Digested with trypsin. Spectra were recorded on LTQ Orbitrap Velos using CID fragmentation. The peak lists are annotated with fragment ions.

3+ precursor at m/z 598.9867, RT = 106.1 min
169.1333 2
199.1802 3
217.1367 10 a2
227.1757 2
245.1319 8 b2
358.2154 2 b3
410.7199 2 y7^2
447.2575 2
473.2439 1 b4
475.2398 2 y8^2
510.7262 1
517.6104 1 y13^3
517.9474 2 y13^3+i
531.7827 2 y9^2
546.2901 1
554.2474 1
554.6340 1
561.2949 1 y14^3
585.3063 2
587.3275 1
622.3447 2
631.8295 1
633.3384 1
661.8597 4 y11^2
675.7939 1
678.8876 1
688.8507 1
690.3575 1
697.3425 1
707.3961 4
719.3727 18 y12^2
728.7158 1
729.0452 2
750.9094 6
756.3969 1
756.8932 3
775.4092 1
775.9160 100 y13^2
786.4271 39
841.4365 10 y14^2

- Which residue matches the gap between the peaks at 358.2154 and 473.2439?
  Gap: 115.0285 | Match: aspartate (D) | Residue mass: 115.0269

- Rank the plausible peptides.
    IMIDLFLESMKEGLR - 99%